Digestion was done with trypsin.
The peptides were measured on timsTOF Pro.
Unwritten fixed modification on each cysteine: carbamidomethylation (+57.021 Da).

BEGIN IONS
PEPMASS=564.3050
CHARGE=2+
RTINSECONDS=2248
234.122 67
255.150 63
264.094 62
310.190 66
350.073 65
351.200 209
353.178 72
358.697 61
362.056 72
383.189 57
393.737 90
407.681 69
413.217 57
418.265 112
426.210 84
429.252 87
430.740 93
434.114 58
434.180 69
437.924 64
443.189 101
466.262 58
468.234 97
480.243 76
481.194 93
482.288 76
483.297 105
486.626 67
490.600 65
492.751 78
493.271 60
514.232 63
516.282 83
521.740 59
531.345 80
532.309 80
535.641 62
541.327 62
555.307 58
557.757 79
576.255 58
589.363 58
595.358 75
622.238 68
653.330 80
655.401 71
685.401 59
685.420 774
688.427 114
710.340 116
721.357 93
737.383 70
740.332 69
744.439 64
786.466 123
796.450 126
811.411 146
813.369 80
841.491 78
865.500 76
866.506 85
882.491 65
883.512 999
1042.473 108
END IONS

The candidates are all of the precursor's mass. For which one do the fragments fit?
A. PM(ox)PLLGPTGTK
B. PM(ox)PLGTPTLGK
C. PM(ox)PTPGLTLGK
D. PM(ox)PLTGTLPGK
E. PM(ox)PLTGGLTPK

PM(ox)PTPGLTLGK, choice C.

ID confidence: confident
Interpreted peaks: y4 418.265, y5 531.345, y7 685.420, y8 786.466, y8(2+) 393.737, y9 883.512, b4 443.189, b7 710.340, b8 811.411, y9-18 865.500, y9-17 866.506, p-64(2+) 532.309, p-18(2+) 555.307, PTPG internal 353.178, PTPGL internal 466.262